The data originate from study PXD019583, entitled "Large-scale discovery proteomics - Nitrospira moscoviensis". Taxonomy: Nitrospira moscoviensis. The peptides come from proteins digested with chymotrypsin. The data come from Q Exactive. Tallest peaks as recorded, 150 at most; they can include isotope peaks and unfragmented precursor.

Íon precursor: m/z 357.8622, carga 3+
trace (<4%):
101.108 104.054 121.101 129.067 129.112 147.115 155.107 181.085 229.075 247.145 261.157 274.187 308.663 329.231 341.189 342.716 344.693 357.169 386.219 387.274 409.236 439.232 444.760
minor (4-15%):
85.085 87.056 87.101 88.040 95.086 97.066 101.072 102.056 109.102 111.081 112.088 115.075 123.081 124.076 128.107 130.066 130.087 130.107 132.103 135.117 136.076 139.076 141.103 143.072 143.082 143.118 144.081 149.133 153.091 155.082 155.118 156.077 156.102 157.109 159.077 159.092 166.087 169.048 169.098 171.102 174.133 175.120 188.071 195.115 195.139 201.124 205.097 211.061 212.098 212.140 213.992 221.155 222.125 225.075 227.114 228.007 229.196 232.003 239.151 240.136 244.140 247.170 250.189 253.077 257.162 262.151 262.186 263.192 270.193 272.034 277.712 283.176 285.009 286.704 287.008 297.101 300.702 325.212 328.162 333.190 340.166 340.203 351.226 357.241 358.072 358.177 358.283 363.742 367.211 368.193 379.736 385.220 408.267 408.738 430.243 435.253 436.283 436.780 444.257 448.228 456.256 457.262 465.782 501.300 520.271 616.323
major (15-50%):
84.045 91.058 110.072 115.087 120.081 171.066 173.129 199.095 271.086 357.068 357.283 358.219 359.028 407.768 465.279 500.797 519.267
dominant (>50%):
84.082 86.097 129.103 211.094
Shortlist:
  KQQAPASRW (90%)
Mods: none
Molecular formula: C47H74N16O13
Theoretical neutral mass: 1070.5621 Da
Backbone bonds with an ion: 6 of 8
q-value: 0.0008
From protein: Large ribosomal subunit protein uL3 (rplC, A0A0K2G9U3)
Position in protein: 70-78
Taxon: Nitrospira moscoviensis
Peptide ends: one end was not made by the enzyme
What each peak is:
mz,ion
205.097,y1
448.228,y3
519.267,y4
616.323,y5
308.663,y5 2+
257.162,b2
385.220,b3
456.256,b4
239.151,b2-H2O
240.136,b2-NH3
120.081,b2-H2O 2+
367.211,b3-H2O
368.193,b3-NH3
439.232,b4-NH3
101.108,a1
84.045,Q-NH3 immonium
84.082,K-NH3 immonium
101.072,Q immonium
112.088,R-NH3 immonium
129.112,R immonium
159.092,W immonium
85.085,K-NH3 immonium 13C
457.262,b4 13C
520.271,y4 13C